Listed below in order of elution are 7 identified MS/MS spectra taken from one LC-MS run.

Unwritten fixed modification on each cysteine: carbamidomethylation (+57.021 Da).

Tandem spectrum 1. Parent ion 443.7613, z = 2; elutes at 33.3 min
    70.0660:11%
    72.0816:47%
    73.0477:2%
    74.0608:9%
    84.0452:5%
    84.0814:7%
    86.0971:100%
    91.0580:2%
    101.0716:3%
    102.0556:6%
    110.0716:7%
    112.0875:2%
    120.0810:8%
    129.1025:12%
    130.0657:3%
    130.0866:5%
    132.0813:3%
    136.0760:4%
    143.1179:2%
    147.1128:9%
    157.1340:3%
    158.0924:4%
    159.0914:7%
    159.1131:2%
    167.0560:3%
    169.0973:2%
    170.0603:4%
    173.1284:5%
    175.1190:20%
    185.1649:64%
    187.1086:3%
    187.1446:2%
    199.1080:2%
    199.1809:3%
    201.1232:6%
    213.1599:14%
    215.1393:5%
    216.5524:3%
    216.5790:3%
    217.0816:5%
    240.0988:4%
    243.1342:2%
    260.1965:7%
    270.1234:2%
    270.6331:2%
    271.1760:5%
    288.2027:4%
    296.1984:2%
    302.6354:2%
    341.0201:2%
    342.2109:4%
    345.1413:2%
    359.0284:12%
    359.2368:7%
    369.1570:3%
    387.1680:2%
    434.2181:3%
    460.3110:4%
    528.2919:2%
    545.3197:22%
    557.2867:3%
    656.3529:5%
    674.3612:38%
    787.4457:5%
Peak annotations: 175.1190 [y_1]; 288.2027 [y_2]; 359.2368 [y_3]; 545.3197 [y_4]; 674.3612 [y_5]; 787.4457 [y_6]; 213.1599 [b_2]; 158.0924 [y_1-NH3]; 271.1760 [y_2-NH3]; 342.2109 [y_3-NH3]; 656.3529 [y_5-H2O]; 185.1649 [a_2]; 215.1393 [internal IE-CO]; 243.1342 [internal IE]; 369.1570 [internal EWA-H2O]; 387.1680 [internal EWA]; 72.0816 [immonium V]; 84.0452 [immonium E-H2O]; 86.0971 [immonium L/I]; 102.0556 [immonium E]; 112.0875 [immonium R-NH3]; 159.0914 [immonium W]
Leading candidate: VIEWALR
Probability: 99%
Mods: none
Elemental formula: C42H67N11O10
Precursor error: +0.9 ppm
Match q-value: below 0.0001
Observed mass: 885.508 Da

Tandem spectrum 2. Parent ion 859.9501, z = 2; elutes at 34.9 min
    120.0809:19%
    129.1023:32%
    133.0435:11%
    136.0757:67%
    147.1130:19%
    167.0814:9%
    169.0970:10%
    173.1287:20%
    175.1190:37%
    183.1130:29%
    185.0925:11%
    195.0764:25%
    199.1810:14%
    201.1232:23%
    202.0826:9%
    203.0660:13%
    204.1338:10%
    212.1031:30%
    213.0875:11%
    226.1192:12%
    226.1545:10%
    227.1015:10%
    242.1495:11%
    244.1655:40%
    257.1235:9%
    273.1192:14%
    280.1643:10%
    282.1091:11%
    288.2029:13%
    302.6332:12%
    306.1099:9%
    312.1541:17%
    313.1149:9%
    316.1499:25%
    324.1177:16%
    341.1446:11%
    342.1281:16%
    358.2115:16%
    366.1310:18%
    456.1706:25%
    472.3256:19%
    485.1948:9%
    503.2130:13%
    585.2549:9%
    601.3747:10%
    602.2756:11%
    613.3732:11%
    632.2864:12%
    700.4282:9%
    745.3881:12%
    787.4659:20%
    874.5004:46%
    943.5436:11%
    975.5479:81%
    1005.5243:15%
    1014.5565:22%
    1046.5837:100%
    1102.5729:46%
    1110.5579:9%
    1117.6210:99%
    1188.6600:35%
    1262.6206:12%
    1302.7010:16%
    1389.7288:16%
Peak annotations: 175.1190 [y_1]; 288.2029 [y_2]; 472.3256 [y_4]; 700.4282 [y_6]; 787.4659 [y_7]; 874.5004 [y_8]; 975.5479 [y_9]; 1046.5837 [y_10]; 1117.6210 [y_11]; 1188.6600 [y_12]; 1302.7010 [y_13]; 1389.7288 [y_14]; 201.1232 [b_2]; 602.2756 [b_6]; 183.1130 [b_2-H2O]; 312.1541 [b_3-H2O]; 585.2549 [b_6-NH3]; 173.1287 [a_2]; 202.0826 [internal SN]; 257.1235 [internal NAA]; 273.1192 [internal SNA]; 316.1499 [internal SVE]
Leading candidate: VTESNAAATSSVEALLR
Probability: 99%
Mods: none
Elemental formula: C71H123N21O28
Precursor error: +0.6 ppm
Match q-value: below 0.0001
Taxon: Echinococcus multilocularis
Observed mass: 1717.886 Da

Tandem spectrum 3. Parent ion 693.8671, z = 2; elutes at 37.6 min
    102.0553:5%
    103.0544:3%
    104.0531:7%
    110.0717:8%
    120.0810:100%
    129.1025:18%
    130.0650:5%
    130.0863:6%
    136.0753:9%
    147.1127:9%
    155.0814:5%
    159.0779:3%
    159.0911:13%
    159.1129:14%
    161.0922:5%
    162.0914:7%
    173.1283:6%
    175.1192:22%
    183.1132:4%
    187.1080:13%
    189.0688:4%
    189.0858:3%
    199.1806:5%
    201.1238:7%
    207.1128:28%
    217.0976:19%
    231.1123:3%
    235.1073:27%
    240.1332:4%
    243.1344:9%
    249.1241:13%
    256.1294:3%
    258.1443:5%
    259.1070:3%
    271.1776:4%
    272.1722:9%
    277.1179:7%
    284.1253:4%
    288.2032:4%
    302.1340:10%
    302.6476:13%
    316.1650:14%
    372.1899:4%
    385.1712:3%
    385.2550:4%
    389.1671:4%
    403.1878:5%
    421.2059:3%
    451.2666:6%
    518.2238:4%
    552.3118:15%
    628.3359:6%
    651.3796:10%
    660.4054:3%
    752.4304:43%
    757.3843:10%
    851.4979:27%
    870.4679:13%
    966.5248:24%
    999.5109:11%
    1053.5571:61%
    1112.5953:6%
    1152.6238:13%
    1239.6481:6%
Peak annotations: 175.1192 [y_1]; 288.2032 [y_2]; 451.2666 [y_3]; 552.3118 [y_4]; 651.3796 [y_5]; 752.4304 [y_6]; 851.4979 [y_7]; 966.5248 [y_8]; 1053.5571 [y_9]; 1152.6238 [y_10]; 1239.6481 [y_11]; 235.1073 [b_2]; 421.2059 [b_4]; 271.1776 [y_2-NH3]; 217.0976 [b_2-H2O]; 316.1650 [b_3-H2O]; 518.2238 [b_5-H2O]; 207.1128 [a_2]; 159.1129 [internal SV-CO]; 173.1283 [internal VT-CO]; 183.1132 [internal VT-H2O]; 187.1080 [internal SV]; 201.1238 [internal VT]; 284.1253 [internal VSD-H2O]; 302.1340 [internal VSD]; 389.1671 [internal SVSD]; 120.0810 [immonium F]; 136.0753 [immonium Y]
Leading candidate: FSVSDVTVTYLR
Probability: 99%
Mods: none
Elemental formula: C63H99N15O20
Precursor error: +0.4 ppm
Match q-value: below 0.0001
Taxon: Echinococcus multilocularis
Observed mass: 1385.720 Da
Another precursor seems to contribute: EFLELENELPR, charge 2, m/z 694.86; its peaks: 272.1722 [y_2]; 277.1179 [b_2]; 385.2550 [y_3]; 757.3843 [y_6]; 870.4679 [y_7]; 999.5109 [y_8]; 1112.5953 [y_9]

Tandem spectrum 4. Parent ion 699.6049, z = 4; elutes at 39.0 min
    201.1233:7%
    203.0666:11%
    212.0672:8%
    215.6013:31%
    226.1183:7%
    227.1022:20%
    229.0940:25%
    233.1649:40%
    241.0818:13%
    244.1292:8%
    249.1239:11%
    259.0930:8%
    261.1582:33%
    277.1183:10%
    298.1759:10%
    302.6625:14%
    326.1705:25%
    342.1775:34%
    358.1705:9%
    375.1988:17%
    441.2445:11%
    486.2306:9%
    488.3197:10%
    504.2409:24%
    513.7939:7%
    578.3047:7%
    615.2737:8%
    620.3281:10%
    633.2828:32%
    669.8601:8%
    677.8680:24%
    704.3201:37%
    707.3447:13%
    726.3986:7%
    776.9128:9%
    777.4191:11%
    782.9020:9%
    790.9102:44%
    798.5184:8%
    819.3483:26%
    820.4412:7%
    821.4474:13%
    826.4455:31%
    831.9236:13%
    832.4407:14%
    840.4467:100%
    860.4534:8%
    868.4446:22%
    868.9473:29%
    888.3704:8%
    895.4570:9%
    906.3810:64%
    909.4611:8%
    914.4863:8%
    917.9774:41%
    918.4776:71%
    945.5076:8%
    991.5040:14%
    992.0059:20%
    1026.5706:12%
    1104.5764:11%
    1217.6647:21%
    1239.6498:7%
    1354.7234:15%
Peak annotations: 261.1582 [y_2]; 375.1988 [y_3]; 504.2409 [y_4]; 633.2828 [y_5]; 704.3201 [y_6]; 819.3483 [y_7]; 906.3810 [y_8]; 229.0940 [b_2]; 342.1775 [b_3]; 441.2445 [b_4]; 578.3047 [b_5]; 707.3447 [b_6]; 820.4412 [b_7]; 991.5040 [b_9]; 1104.5764 [b_10]; 1217.6647 [b_11]; 1354.7234 [b_12]; 677.8680 [b_12++]; 726.3986 [b_13++]; 790.9102 [b_14++]; 840.4467 [b_15++]; 945.5076 [b_17++]; 244.1292 [y_2-NH3]; 358.1705 [y_3-NH3]; 486.2306 [y_4-H2O]; 615.2737 [y_5-H2O]; 888.3704 [y_8-H2O]; 212.0672 [b_2-NH3]; 831.9236 [b_15-NH3++]; 201.1233 [internal IS]; 203.0666 [internal SD]; 227.1022 [internal PE]; 241.0818 [internal EE-H2O]; 259.0930 [internal EE]; 298.1759 [internal PIS]; 326.1705 [internal PEV]
Leading candidate: NNLVHEIGNILHPEVPISDAEENNK
Probability: 99%
Mods: none
Elemental formula: C120H191N35O42
Precursor error: +0.7 ppm
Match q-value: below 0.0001
Taxon: Echinococcus multilocularis
Observed mass: 2794.390 Da

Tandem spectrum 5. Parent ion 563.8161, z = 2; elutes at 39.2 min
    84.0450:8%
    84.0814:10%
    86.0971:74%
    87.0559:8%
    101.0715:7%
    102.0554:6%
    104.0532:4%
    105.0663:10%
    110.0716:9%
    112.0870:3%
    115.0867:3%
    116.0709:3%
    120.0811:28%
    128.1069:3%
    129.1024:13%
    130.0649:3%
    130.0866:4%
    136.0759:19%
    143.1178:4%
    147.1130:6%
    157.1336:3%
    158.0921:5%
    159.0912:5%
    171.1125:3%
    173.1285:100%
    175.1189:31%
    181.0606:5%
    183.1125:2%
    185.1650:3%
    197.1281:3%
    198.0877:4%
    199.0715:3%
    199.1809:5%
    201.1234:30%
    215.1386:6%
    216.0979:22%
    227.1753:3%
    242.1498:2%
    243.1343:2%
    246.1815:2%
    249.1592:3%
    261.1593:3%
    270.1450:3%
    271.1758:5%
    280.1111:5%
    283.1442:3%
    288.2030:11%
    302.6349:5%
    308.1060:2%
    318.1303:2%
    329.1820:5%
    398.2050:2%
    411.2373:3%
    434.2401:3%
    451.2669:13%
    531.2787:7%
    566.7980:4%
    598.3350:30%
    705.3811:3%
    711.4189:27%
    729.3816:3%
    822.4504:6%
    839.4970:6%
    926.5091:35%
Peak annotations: 175.1189 [y_1]; 288.2030 [y_2]; 451.2669 [y_3]; 598.3350 [y_4]; 711.4189 [y_5]; 926.5091 [y_7]; 201.1234 [b_2]; 158.0921 [y_1-NH3]; 271.1758 [y_2-NH3]; 434.2401 [y_3-NH3]; 822.4504 [y_6-NH3]; 183.1125 [b_2-H2O]; 270.1450 [b_3-H2O]; 398.2050 [b_4-H2O]; 173.1285 [a_2]; 198.0877 [internal SQ-H2O]; 216.0979 [internal SQ]; 242.1498 [internal QL]; 261.1593 [internal LF]; 329.1820 [internal LSQ]; 84.0450 [immonium Q-NH3]; 86.0971 [immonium L/I]; 101.0715 [immonium Q]; 112.0870 [immonium R-NH3]; 120.0811 [immonium F]; 136.0759 [immonium Y]
Leading candidate: SLSQLFYLR
Probability: 99%
Mods: none
Elemental formula: C53H83N13O14
Precursor error: -0.5 ppm
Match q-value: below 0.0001
Taxon: Echinococcus multilocularis
Observed mass: 1125.618 Da

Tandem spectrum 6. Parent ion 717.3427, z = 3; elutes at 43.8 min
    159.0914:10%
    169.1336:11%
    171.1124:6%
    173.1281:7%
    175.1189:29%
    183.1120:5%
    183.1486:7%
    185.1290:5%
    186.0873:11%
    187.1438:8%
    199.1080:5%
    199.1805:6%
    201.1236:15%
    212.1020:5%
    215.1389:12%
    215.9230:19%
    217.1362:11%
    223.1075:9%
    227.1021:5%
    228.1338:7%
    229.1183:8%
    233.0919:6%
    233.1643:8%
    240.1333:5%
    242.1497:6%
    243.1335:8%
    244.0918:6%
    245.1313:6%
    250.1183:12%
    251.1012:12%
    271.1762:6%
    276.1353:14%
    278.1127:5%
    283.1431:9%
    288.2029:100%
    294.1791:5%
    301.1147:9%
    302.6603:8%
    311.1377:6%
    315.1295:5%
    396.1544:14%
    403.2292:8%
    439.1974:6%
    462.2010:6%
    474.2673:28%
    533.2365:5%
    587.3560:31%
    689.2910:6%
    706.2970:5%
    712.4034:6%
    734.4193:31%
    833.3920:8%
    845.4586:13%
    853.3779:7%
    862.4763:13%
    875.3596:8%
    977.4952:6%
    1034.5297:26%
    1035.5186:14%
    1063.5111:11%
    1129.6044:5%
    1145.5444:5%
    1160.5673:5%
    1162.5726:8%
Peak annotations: 175.1189 [y_1]; 288.2029 [y_2]; 403.2292 [y_3]; 474.2673 [y_4]; 587.3560 [y_5]; 294.1791 [y_5++]; 734.4193 [y_6]; 862.4763 [y_7]; 977.4952 [y_8]; 1034.5297 [y_9]; 1162.5726 [y_10]; 251.1012 [b_2]; 689.2910 [b_5]; 875.3596 [b_7]; 271.1762 [y_2-NH3]; 845.4586 [y_7-NH3]; 1145.5444 [y_10-NH3]; 233.0919 [b_2-H2O]; 396.1544 [b_3-H2O]; 223.1075 [a_2]; 185.1290 [internal IA]; 186.0873 [internal QG]; 201.1236 [internal DL-CO]; 229.1183 [internal DL]; 242.1497 [internal LQ]; 244.0918 [internal DQ]; 276.1353 [internal FQ]; 283.1431 [internal YF-CO]; 301.1147 [internal QGD]; 311.1377 [internal YF]; 315.1295 [internal QAD]; 439.1974 [internal YFQ]; 462.2010 [internal FQAD]
Leading candidate: YSYFQADLQGDQFIADLR
Probability: 99%
Mods: none
Elemental formula: C98H140N24O31
Precursor error: -2.5 ppm
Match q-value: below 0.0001
Taxon: Echinococcus multilocularis
Observed mass: 2149.006 Da

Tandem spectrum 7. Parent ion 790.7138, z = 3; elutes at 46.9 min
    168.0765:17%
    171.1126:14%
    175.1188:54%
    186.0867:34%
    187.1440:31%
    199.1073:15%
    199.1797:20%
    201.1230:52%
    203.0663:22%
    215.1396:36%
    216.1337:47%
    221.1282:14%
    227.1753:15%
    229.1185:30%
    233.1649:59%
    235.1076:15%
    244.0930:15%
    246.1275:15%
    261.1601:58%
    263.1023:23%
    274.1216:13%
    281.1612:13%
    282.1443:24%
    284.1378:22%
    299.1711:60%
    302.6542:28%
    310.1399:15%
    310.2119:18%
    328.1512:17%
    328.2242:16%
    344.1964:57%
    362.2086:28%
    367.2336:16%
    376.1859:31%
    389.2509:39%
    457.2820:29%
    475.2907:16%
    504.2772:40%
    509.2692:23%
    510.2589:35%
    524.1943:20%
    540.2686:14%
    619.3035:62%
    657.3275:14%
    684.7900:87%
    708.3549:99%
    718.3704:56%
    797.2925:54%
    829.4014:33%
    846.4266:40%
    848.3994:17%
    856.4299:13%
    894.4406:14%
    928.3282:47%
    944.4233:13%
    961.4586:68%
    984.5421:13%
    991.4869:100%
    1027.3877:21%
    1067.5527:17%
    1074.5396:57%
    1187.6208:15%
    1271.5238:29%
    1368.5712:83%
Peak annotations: 524.1943 [y_4]; 797.2925 [y_7]; 928.3282 [y_8]; 1271.5238 [y_11]; 1368.5712 [y_12]; 684.7900 [y_12++]; 186.0867 [b_2]; 299.1711 [b_3]; 168.0765 [b_2-H2O]; 281.1612 [b_3-H2O]; 282.1443 [b_3-NH3]; 509.2692 [b_5-H2O]; 510.2589 [b_5-NH3]; 657.3275 [b_6-NH3]; 984.5421 [b_9-H2O]; 344.1964 [internal PFV]; 376.1859 [internal LDF]
Leading candidate: QGLLDFLSKPPFVMGSECCGK
Probability: 90%
Mods: only the fixed ones
Elemental formula: C104H164N26O31S3
Precursor error: -0.9 ppm
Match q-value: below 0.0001
Taxon: Echinococcus multilocularis
Observed mass: 2369.120 Da
Another precursor seems to contribute: FLTLLPWPATYEK, charge 2, m/z 789.93; its peaks: 261.1601 [b_2]; 362.2086 [b_3]; 475.2907 [b_4]; 540.2686 [y_4]; 708.3549 [y_6]; 991.4869 [y_8]

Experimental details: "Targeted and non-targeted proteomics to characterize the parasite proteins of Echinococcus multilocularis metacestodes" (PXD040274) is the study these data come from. Sample organism: Echinococcus multilocularis. The sample: material: metacestode vesicle tissue; method: nanoLC C18, Q Exactive, data-dependent label-free. Enzymatic digestion was performed using trypsin. Fragmentation used: HCD.